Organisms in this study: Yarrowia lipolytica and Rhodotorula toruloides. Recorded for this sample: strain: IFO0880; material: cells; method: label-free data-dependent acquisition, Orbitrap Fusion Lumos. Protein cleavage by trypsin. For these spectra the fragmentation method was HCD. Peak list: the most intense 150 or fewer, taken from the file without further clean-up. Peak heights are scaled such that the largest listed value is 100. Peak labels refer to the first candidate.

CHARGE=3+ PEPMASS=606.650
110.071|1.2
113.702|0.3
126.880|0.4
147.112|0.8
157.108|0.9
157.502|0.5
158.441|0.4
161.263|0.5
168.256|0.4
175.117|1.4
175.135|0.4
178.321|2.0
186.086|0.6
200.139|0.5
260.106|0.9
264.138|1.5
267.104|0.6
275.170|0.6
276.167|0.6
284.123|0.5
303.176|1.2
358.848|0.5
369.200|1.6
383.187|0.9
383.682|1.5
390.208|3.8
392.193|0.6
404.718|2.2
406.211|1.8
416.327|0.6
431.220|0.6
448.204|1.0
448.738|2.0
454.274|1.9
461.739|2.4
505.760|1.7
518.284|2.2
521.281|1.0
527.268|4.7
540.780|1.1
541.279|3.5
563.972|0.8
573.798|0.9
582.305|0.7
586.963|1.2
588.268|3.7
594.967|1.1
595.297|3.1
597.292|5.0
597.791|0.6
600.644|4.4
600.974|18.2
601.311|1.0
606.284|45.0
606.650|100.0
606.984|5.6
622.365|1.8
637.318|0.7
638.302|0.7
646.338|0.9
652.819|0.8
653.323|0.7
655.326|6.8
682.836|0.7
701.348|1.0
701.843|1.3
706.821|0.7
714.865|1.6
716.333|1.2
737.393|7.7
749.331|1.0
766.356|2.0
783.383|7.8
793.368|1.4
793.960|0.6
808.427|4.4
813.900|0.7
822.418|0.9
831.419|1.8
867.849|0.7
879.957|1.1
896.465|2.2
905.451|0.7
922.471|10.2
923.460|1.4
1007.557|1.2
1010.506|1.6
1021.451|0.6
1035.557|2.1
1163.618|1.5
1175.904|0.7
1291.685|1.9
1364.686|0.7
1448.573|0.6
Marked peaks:
y1 +R: 175.117
y2 +Q: 303.176
y3 +S: 390.208
y4 +H: 527.268
y4^2+: 264.138
y5 +Q: 655.326
y6 +Q: 783.383
y6^2+: 392.193
y7 +L: 896.465
y7^2+: 448.738
y8 +N: 1010.506
y8^2+: 505.760
y9^2+ +A: 541.279
y12^2+ +PAD: 682.836
y15^2+ +PLS: 831.419
b4: 454.274
b5^2+ +P: 276.167
b6 +A: 622.365
b7 +D: 737.393
b7^2+: 369.200
b8 +A: 808.427
b8^2+: 404.718
b9 +N: 922.471
b9^2+: 461.739
b10 +L: 1035.557
b10^2+: 518.284
b11 +Q: 1163.618
b11^2+: 582.305
b12 +Q: 1291.685
b12^2+: 646.338
b13^2+ +H: 714.865
b15^2+ +SQ: 822.418
y1-H2O: 157.108
y5-H2O: 637.318
y5-NH3: 638.302
y6-NH3: 766.356
y6-H2O^2+: 383.187
y6-NH3^2+: 383.682
b9-NH3: 905.451
b11-NH3^2+: 573.798
b15-NH3^2+: 813.900
a10: 1007.557
precursor-H2O^3+: 600.644
precursor-NH3^3+: 600.974
precursor^3+: 606.650
internal AN: 186.086
internal PAD: 284.123
imm(H): 110.071
precursor-NH3^3+ M+1: 601.311
precursor^3+ M+1: 606.984
Potential peptides:
- RPLSPADANLQQHSQR: near certain
Modified residues: none | Measured neutral mass: 1816.928 Da | Residues whose order the peaks leave open: P2-S4